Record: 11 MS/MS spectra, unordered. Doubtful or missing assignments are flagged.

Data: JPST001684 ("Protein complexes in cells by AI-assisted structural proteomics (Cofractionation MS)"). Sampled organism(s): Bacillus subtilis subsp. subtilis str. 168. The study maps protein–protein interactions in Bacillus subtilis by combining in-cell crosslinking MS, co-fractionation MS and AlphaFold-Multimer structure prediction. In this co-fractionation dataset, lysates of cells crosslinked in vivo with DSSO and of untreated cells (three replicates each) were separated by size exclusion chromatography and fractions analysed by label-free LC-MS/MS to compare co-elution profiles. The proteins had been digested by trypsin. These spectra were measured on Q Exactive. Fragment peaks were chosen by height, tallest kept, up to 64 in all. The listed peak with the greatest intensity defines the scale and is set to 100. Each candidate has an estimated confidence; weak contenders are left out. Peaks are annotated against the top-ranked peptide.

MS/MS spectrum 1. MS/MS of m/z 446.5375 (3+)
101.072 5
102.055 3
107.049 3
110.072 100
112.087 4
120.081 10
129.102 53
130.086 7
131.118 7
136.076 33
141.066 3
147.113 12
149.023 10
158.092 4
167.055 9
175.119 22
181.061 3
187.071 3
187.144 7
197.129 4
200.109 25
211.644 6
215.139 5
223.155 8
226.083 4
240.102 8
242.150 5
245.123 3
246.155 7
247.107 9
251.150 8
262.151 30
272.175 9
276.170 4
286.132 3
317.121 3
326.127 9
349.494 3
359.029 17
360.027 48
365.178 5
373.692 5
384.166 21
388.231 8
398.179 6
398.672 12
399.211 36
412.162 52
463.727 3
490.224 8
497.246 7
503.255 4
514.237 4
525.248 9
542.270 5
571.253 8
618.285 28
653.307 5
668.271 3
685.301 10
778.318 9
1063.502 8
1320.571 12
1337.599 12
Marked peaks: 175.119 (y1+ +R) | 262.151 (y2+ +S) | 399.211 (y3+ +H) | 200.109 (y3++) | 514.237 (y4+ +D) | 571.253 (y5+ +G) | 286.132 (y5++) | 685.301 (y6+ +N) | 463.727 (y8++ +LQ) | 1063.502 (y9+ +H) | 412.162 (b3+ +(-17.03)-QYH) | 525.248 (b4+ +L) | 653.307 (b5+ +Q) | 158.092 (y1-NH3+) | 245.123 (y2-NH3+) | 668.271 (y6-NH3+) | 398.179 (y7-H2O++) | 398.672 (y7-NH3++) | 247.107 (a2+) | 384.166 (a3+) | 1337.599 (parent+) | 223.155 (HL-CO internal) | 242.150 (LQ internal) | 251.150 (HL internal) | 542.270 (YHLQ internal) | 101.072 (imm Q) | 110.072 (imm H) | 112.087 (imm R-NH3) | 136.076 (imm Y)
Hits:
1. (-17.03)-QYHLQNGDHSR (confidence 99%)
Mods: cyclisation to pyroglutamate on the N-terminus
Molecular formula: C56H80N20O19
Explained intensity: 57%
Bond coverage: 9 of 10
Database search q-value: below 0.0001
Order not shown by the fragments: Q1-Y2

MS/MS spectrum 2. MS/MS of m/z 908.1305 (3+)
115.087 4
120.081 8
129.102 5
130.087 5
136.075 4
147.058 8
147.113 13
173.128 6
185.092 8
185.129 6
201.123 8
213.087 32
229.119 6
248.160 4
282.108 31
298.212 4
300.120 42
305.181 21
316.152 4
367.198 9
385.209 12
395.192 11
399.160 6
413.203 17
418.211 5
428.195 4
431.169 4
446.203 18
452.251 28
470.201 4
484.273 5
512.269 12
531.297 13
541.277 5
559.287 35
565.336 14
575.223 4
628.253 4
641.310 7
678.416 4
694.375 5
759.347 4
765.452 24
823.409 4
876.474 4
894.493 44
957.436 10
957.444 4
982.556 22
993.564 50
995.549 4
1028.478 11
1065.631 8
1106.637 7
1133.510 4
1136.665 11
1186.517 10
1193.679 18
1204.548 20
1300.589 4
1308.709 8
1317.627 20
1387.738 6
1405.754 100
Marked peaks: 147.113 (y1+ +K) | 248.160 (y2+ +T) | 305.181 (y3+ +G) | 452.251 (y4+ +F) | 565.336 (y5+ +L) | 678.416 (y6+ +I) | 765.452 (y7+ +S) | 894.493 (y8+ +E) | 993.564 (y9+ +V) | 1106.637 (y10+ +L) | 1193.679 (y11+ +S) | 1308.709 (y12+ +D) | 1405.754 (y13+ +P) | 446.203 (b5+) | 559.287 (b6+ +I) | 1133.510 (b11+) | 1204.548 (b12+ +A) | 1317.627 (b13+ +L) | 129.102 (y1-H2O+) | 130.087 (y1-NH3+) | 1387.738 (y13-H2O+) | 694.375 (y13-H2O++) | 428.195 (b5-H2O+) | 541.277 (b6-H2O+) | 1300.589 (b13-NH3+) | 418.211 (a5+) | 173.128 (IS-CO internal) | 185.092 (PD-CO internal) | 185.129 (AL internal) | 201.123 (IS internal) | 213.087 (PD internal) | 229.119 (VE internal) | 282.108 (PDS-H2O internal) | 300.120 (PDS internal) | 316.152 (DSL internal) | 413.203 (LPDS internal) | 431.169 (NC[+71.0371]AA internal) | 512.269 (PDSLV internal) | 641.310 (PDSLVE internal) | 120.081 (imm F)
Hits:
1. SGGPFISQNC[+71.0371]AALPDSLVESILFGTK (confidence 90%)

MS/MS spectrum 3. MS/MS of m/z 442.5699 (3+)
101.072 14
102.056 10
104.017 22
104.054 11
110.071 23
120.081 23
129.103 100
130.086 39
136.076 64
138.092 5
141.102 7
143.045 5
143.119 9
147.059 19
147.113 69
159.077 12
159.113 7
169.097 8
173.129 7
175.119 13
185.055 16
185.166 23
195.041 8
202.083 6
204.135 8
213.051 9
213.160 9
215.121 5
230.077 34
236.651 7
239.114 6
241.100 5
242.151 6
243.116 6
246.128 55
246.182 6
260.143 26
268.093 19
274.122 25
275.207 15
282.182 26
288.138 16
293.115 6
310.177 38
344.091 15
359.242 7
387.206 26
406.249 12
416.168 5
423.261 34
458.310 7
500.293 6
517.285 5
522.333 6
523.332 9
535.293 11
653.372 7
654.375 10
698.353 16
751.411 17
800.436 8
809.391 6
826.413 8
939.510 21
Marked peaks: 147.113 (y1+ +K) | 275.207 (y2+ +K) | 406.249 (y3+ +M) | 535.293 (y4+ +E) | 698.353 (y5+ +Y) | 826.413 (y6+ +Q) | 288.138 (b2+ +IC[+71.0371]) | 387.206 (b3+ +V) | 500.293 (b4+ +I) | 129.103 (y1-H2O+) | 130.086 (y1-NH3+) | 517.285 (y4-H2O+) | 809.391 (y6-NH3+) | 260.143 (a2+) | 101.072 (imm Q) | 102.056 (imm E) | 104.054 (imm M) | 136.076 (imm Y)
Hits:
1. IC[+71.0371]VIQYEMKK (confidence 90%)

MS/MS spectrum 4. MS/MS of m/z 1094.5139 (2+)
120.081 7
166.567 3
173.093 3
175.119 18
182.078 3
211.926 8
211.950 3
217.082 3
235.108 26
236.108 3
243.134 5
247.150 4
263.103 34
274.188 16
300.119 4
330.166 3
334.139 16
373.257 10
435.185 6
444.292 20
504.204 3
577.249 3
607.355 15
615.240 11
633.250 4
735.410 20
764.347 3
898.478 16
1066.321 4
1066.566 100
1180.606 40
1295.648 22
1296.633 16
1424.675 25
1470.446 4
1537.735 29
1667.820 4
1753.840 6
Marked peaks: 175.119 (y1+ +R) | 274.188 (y2+ +V) | 373.257 (y3+ +V) | 444.292 (y4+ +A) | 607.355 (y5+ +Y) | 735.410 (y6+ +Q) | 898.478 (y7+ +Y) | 1066.566 (y9+ +PA) | 1180.606 (y10+ +N) | 1295.648 (y11+ +D) | 1424.675 (y12+ +E) | 1753.840 (y15+ +SEL) | 263.103 (b2+ +DF) | 334.139 (b3+ +A) | 435.185 (b4+ +T) | 764.347 (b7+ +SEL) | 504.204 (b5-H2O+) | 633.250 (b6-H2O+) | 235.108 (a2+) | 173.093 (AT internal) | 217.082 (SE internal) | 243.134 (EL internal) | 330.166 (SEL internal) | 120.081 (imm F)
Hits:
1. DFATSELEDNPAYQYAVVR (confidence 99%)
Mods: none
Molecular formula: C97H142N24O34
Explained intensity: 81%
Bond coverage: 14 of 18
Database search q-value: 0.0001
Order not shown by the fragments: D1-F2, S5-L7, P11-A12

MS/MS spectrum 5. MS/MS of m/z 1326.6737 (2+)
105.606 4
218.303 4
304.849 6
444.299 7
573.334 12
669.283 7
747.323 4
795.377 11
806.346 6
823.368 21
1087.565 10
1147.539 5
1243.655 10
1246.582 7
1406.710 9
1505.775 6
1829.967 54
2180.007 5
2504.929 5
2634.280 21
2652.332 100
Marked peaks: 444.299 (y4+) | 573.334 (y5+ +E) | 1087.565 (y10+) | 1243.655 (y12+ +GV) | 1406.710 (y13+ +Y) | 1505.775 (y14+ +V) | 1829.967 (y17+ +PNI) | 823.368 (b7+) | 1147.539 (b10+ +PNI) | 669.283 (b6-NH3+) | 806.346 (b7-NH3+) | 2652.332 (parent+)
Hits:
1. NLQNTDHPNIVYGVGTVQEEVGLR (confidence 90%)
Mods: none
Molecular formula: C114H182N34O39
Explained intensity: 78%
Bond coverage: 7 of 23
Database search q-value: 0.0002
Order not shown by the fragments: N1-H7, P8-I10, G13-V14, G15-E19, V21-R24

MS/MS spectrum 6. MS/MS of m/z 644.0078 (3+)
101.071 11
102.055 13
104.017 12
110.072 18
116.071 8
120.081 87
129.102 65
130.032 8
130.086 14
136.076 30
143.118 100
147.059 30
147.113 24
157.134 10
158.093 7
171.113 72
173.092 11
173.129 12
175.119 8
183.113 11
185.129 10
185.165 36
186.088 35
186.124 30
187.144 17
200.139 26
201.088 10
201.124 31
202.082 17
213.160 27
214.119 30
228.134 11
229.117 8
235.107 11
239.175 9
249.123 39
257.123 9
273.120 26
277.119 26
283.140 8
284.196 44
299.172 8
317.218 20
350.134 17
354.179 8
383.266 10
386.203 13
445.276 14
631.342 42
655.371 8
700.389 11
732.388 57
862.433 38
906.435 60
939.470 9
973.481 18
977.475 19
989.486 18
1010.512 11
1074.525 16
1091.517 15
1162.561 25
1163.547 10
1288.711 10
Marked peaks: 147.113 (y1+ +K) | 317.218 (y3+ +GL) | 445.276 (y4+ +Q) | 631.342 (y6+ +GE) | 732.388 (y7+ +T) | 906.435 (y8+ +C[+71.0371]) | 977.475 (y9+ +A) | 1091.517 (y10+ +N) | 1162.561 (y11+ +A) | 171.113 (b2+ +AV) | 284.196 (b3+ +I) | 383.266 (b4+ +V) | 129.102 (y1-H2O+) | 130.086 (y1-NH3+) | 143.118 (a2+) | 257.123 (ANA internal) | 273.120 (NSA internal) | 299.172 (IAN internal) | 386.203 (NSAI internal) | 101.071 (imm Q) | 102.055 (imm E)
Hits:
1. AVIVNSAIANAC[+71.0371]TGEQGLK (confidence 90%)

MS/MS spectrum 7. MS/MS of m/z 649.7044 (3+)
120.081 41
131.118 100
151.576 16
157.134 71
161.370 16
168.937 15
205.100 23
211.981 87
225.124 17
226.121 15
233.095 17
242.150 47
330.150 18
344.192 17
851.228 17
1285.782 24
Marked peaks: 1285.782 (y11+) | 242.150 (b2+ +LQ) | 225.124 (b2-NH3+) | 120.081 (imm F)
Hits:
1. LQTMSTPVFLIVNKIDK (confidence 60%)

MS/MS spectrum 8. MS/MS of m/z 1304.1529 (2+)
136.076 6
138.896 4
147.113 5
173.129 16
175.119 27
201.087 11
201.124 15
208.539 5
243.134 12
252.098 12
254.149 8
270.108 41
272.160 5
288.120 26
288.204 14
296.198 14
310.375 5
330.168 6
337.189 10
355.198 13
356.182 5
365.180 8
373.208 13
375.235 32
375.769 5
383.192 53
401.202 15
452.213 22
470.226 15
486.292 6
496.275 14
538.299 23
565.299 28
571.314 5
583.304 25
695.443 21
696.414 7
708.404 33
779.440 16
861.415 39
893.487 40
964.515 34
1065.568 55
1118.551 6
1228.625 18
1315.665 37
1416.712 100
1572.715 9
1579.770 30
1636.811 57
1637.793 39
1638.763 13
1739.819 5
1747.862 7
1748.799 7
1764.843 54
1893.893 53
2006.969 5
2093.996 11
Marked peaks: 175.119 (y1+ +R) | 288.204 (y2+ +L) | 375.235 (y3+ +S) | 538.299 (y4+ +Y) | 708.404 (y6+ +GL) | 779.440 (y7+ +A) | 893.487 (y8+ +N) | 964.515 (y9+ +A) | 1065.568 (y10+ +T) | 1228.625 (y11+ +Y) | 1315.665 (y12+ +S) | 1416.712 (y13+ +T) | 1579.770 (y14+ +Y) | 1636.811 (y15+ +G) | 1764.843 (y16+ +Q) | 1893.893 (y17+ +E) | 2006.969 (y18+ +L) | 2093.996 (y19+ +S) | 201.087 (b2+ +EA) | 288.120 (b3+ +S) | 401.202 (b4+ +I) | 270.108 (b3-H2O+) | 383.192 (b4-H2O+) | 496.275 (b5-H2O+) | 583.304 (b6-H2O+) | 373.208 (a4+) | 173.129 (SI-CO internal) | 201.124 (SI internal) | 243.134 (LE internal) | 254.149 (ASI-H2O internal) | 272.160 (ASI internal) | 330.168 (SLE internal) | 136.076 (imm Y)
Hits:
1. EASILSLEQGYTSYTANAGLYSLR (confidence 99%)
Mods: none
Molecular formula: C115H179N29O40
Explained intensity: 74%
Bond coverage: 21 of 23
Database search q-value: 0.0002
Order not shown by the fragments: E1-A2, G19-L20

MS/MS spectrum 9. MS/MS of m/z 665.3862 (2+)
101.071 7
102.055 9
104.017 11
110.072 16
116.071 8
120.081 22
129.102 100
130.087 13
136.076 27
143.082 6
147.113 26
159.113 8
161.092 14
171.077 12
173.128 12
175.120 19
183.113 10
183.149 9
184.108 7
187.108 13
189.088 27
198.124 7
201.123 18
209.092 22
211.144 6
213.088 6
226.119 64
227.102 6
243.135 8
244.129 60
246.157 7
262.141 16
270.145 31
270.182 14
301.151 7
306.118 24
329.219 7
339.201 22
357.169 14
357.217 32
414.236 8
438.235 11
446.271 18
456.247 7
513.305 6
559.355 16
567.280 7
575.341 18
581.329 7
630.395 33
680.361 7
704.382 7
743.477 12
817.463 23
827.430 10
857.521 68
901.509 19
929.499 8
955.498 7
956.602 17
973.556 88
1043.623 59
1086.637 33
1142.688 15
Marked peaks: 147.113 (y1+ +K) | 262.141 (y2+ +D) | 575.341 (y5+ +SLL) | 704.382 (y6+ +E) | 817.463 (y7+ +I) | 973.556 (y9+ +GV) | 1086.637 (y10+ +I) | 244.129 (b2+ +DK) | 357.217 (b3+ +I) | 414.236 (b4+ +G) | 513.305 (b5+ +V) | 129.102 (y1-H2O+) | 130.087 (y1-NH3+) | 226.119 (b2-H2O+) | 227.102 (b2-NH3+) | 339.201 (b3-H2O+) | 329.219 (a3+) | 270.182 (IGV internal) | 102.055 (imm E)
Hits:
1. DKIGVIESLLDK (confidence 99%)
Mods: none
Molecular formula: C59H104N14O20
Explained intensity: 44%
Bond coverage: 8 of 11
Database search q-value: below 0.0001
Order not shown by the fragments: D1-K2, S8-L10

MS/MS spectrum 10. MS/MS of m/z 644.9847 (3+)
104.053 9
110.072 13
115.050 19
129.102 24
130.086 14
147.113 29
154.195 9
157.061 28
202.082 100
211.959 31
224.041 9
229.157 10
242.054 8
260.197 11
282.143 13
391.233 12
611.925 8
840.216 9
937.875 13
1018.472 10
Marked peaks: 147.113 (y1+ +K) | 260.197 (y2+ +L) | 391.233 (y3+ +M) | 202.082 (b2+ +SN) | 129.102 (y1-H2O+) | 130.086 (y1-NH3+) | 104.053 (imm M) | 110.072 (imm H)
Hits:
1. SNLGTLSHELM(+15.99)DVEMLK (confidence 85%)
Mods: oxidation on M11
Molecular formula: C81H137N21O29S2
Explained intensity: 56%
Bond coverage: 4 of 16
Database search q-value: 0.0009
Order not shown by the fragments: S1-N2, L3-E14

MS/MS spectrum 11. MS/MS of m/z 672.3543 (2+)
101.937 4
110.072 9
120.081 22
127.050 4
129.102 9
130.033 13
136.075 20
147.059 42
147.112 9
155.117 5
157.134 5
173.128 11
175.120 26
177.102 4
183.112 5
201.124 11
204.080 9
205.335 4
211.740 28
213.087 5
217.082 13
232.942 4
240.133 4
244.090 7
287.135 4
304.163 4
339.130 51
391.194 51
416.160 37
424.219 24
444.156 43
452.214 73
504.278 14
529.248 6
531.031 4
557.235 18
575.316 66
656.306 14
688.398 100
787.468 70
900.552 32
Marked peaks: 175.120 (y1+ +R) | 304.163 (y2+ +E) | 391.194 (y3+ +S) | 504.278 (y4+ +I) | 575.316 (y5+ +A) | 688.398 (y6+ +I) | 787.468 (y7+ +V) | 900.552 (y8+ +L) | 213.087 (b2+ +[-17.0265]-QT) | 444.156 (b4+ +GC[+71.0371]) | 557.235 (b5+ +L) | 656.306 (b6+ +V) | 287.135 (y2-NH3+) | 416.160 (a4+) | 529.248 (a5+) | 173.128 (IS-CO internal) | 183.112 (IS-H2O internal) | 201.124 (IS internal) | 217.082 (SE internal)
Hits:
1. [-17.0265]-QTGC[+71.0371]LVIAISER (confidence 90%)